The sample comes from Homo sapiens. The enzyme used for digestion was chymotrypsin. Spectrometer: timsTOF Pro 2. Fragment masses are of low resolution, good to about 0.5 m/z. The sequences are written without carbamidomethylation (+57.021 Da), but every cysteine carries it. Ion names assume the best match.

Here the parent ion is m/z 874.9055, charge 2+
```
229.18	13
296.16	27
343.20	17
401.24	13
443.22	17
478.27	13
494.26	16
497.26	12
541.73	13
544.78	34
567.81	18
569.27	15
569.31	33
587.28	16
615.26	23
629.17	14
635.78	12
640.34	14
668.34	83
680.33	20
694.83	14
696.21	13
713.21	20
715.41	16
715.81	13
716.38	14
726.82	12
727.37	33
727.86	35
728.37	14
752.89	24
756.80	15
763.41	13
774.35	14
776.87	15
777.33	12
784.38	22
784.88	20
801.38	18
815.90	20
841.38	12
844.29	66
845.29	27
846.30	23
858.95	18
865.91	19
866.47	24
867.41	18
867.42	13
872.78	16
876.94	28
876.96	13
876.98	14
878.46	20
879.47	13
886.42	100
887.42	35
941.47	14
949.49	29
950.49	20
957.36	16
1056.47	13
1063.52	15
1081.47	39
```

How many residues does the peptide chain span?
A total of 17 residues.

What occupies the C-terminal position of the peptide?
Tyrosine (Y).

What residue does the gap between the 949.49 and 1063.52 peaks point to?
They sit 114.03 apart, and that matches asparagine (N) (residue mass 114.04).

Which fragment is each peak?
y3 = 296.16, y4 = 443.22, y6 = 615.26, y11 = 1081.47, b5 = 569.31, b6 = 668.34, b8 = 878.46, b9 = 949.49, b10 = 1063.52, b14++ = 727.37, a6 = 640.34, precursor-H2O++ = 865.91, b8 13C = 879.47, b9 13C = 950.49

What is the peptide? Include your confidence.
{"THLGCVPIANAGDFGGY": "99%"}

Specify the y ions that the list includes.
y3, y4, y6 and y11.

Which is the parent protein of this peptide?
Putative cytochrome b-c1 complex subunit Rieske-like protein 1 (UQCRFS1P1, P0C7P4), residues 227 to 243 (not unique: other genes encoding it, 1).